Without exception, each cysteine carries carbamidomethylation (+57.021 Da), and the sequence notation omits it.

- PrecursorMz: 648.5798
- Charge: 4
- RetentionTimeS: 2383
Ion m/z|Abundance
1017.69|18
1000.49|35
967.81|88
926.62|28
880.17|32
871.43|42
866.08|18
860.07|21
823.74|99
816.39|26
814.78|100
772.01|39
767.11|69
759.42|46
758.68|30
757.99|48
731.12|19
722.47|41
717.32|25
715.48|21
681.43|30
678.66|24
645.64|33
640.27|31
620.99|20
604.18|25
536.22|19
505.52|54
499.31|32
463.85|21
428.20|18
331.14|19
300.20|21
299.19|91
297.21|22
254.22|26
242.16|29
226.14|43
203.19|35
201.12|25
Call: ADIQMVSENIEHHSAIVLERDGK
Probability: 90%
Elemental formula: C109H179N33O38S
Calculated mass: 2590.2809 Da
Precursor mass error: +3.5 ppm
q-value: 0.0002
Source protein: S-alkylcysteine N-acetyltransferase (snaA, O34350)
Species: Bacillus subtilis
Measured neutral mass: 2590.290 Da
Stretches of unproven order: A1-Q4, S7-E11, H12-S14, A15-I16, E19-K23
Peak labels: b4 = 428.20; y5 = 604.18; b6-18 = 640.27; y17^3 = 645.64; y18^3 = 678.66; y12^2 = 681.43; y6 = 717.32; b20^3 or y20-18^3 = 758.68; y7 = 816.39; y17^2 = 967.81; y9 = 1000.49

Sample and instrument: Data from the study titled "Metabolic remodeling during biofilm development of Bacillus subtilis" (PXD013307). Organism of origin: Bacillus subtilis subsp. subtilis NCIB 3610 = ATCC 6051 = DSM 10. Proteolysis was carried out with trypsin. These are HCD spectra. The fragment scans are low resolution (about ±0.5 m/z).